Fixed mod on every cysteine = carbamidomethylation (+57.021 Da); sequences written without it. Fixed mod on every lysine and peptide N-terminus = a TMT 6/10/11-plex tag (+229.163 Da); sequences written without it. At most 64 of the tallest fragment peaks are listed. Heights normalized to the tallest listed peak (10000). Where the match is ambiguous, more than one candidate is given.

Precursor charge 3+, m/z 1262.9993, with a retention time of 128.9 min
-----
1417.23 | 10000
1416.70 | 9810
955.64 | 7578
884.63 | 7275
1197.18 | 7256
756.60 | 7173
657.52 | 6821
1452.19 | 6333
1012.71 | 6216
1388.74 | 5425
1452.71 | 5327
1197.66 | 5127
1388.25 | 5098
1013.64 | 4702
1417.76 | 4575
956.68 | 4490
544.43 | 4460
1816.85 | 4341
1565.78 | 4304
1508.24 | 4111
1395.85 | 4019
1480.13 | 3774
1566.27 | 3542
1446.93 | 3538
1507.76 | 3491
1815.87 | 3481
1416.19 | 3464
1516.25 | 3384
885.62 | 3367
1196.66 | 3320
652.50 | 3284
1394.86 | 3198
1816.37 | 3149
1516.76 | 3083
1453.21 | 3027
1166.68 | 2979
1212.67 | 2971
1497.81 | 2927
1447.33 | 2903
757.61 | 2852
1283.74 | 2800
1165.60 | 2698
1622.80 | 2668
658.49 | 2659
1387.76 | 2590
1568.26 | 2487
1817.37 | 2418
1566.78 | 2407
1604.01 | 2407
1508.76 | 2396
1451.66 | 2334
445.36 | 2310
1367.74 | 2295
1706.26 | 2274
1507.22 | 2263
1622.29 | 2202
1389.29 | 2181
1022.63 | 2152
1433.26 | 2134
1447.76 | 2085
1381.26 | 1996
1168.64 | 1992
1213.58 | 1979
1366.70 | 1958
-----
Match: AGSVLVQAGPWVGYEQ[+0.9840]ANCKGEQFVFEK
How sure: weak
Also possible: AGSVLVQAGPWVGYEQAN[+0.9840]CKGEQFVFEK (very weak); AGSVLVQAGPWVGYEQANCKGEQ[+0.9840]FVFEK (very weak)
The site of the modification is ambiguous.
Precursor neutral mass: 3785.976 Da
Marked peaks under the best match:
-----
1417.23 | 10000 ?
1416.70 | 9810 y20++
955.64 | 7578 b8
884.63 | 7275 b7
1197.18 | 7256 y16++
756.60 | 7173 b6
657.52 | 6821 b5
1452.19 | 6333 y21++
1012.71 | 6216 b9
1388.74 | 5425 ?
1452.71 | 5327 ?
1197.66 | 5127 ?
1388.25 | 5098 y19++
1013.64 | 4702 b9 13C
1417.76 | 4575 ?
956.68 | 4490 b8 13C
544.43 | 4460 b4
1816.85 | 4341 ?
1565.78 | 4304 y23++
1508.24 | 4111 ?
1395.85 | 4019 ?
1480.13 | 3774 ?
1566.27 | 3542 ?
1446.93 | 3538 ?
1507.76 | 3491 ?
1815.87 | 3481 ?
1416.19 | 3464 ?
1516.25 | 3384 y22++
885.62 | 3367 b7 13C
1196.66 | 3320 ?
652.50 | 3284 y3
1394.86 | 3198 b12
1816.37 | 3149 ?
1516.76 | 3083 ?
1453.21 | 3027 ?
1166.68 | 2979 ?
1212.67 | 2971 y8
1497.81 | 2927 ?
1447.33 | 2903 ?
757.61 | 2852 b6 13C
1283.74 | 2800 ?
1165.60 | 2698 ?
1622.80 | 2668 y24++
658.49 | 2659 b5 13C
1387.76 | 2590 ?
1568.26 | 2487 b25++
1817.37 | 2418 ?
1566.78 | 2407 ?
1604.01 | 2407 ?
1508.76 | 2396 ?
1451.66 | 2334 ?
445.36 | 2310 b3
1367.74 | 2295 ?
1706.26 | 2274 ?
1507.22 | 2263 ?
1622.29 | 2202 ?
1389.29 | 2181 ?
1022.63 | 2152 y13++
1433.26 | 2134 ?
1447.76 | 2085 ?
1381.26 | 1996 b22++
1168.64 | 1992 y15++
1213.58 | 1979 y8 13C
1366.70 | 1958 ?
-----

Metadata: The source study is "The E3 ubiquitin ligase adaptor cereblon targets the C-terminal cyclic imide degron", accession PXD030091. The study's record names Homo sapiens and Bos taurus. Sample conditions: material: eye lens; extract: tryptic peptides, high-pH reversed-phase fraction; fraction: 4. Peptides were generated by digestion with trypsin. Tandem mass spectra were obtained on Orbitrap Fusion Lumos by means of CID fragmentation. Fragments were measured at unit resolution, so match them within 0.5 m/z.